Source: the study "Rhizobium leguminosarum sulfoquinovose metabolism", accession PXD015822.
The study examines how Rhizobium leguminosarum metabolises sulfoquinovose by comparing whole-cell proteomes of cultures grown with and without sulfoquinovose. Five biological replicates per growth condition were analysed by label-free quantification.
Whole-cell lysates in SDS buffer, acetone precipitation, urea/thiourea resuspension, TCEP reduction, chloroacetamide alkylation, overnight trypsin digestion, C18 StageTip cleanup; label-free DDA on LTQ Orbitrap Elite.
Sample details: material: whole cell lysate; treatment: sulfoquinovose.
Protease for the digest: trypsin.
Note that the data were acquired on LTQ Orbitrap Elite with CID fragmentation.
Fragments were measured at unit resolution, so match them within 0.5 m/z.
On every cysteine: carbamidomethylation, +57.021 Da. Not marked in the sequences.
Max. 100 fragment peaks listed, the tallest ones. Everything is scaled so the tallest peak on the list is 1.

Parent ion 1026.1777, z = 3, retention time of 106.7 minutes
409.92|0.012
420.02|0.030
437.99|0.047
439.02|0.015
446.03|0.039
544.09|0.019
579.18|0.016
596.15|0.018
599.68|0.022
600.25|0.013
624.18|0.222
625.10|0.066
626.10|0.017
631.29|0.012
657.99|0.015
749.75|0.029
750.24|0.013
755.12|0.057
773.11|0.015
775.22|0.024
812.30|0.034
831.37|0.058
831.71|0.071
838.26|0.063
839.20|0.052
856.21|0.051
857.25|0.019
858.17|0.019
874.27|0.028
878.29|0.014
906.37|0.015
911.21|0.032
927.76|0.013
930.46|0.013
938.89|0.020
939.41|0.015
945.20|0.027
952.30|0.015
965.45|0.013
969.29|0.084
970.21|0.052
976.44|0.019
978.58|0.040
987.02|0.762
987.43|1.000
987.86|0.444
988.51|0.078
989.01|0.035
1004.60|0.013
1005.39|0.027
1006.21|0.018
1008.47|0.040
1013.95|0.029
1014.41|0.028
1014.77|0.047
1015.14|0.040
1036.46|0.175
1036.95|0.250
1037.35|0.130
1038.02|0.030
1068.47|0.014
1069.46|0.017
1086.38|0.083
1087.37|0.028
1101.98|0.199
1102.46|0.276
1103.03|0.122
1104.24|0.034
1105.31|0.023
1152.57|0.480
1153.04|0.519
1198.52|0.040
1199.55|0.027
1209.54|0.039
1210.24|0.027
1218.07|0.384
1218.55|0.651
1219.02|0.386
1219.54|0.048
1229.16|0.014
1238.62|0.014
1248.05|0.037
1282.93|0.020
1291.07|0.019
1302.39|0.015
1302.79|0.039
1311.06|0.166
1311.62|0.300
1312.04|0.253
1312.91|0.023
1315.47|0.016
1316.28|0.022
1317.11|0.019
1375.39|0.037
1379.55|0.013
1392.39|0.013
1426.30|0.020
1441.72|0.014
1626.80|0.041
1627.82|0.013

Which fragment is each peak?
987.02 y18++ | 1218.55 y22++ | 1153.04 y21++ | 1311.62 y23++ | 1102.46 y20++ | 1036.95 y19++ | 624.18 b5-H2O | 1086.38 b9-H2O | 831.71 y15++ | 625.10 b5-H2O iso1 | 1198.52 y11 | 1375.39 y24++ | 874.27 b7 | 1210.24 b21++ | 1199.55 y11 iso1 | 1005.39 b8 | 1316.28 b23++ | 1006.21 b8 iso1

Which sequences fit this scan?
EPTQWMTMVPTIYNADTLGIRPDLTGR
Confidence: almost certain, 99%

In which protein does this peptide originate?
ABC transporter substrate-binding protein (A4U53_28070, A0A179BIV3, Rhizobium leguminosarum), residues 167 to 193; the same sequence is also encoded elsewhere (other genes: 11).

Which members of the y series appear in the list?
y11, y15, y18, y19, y20, y21, y22, y23 and y24.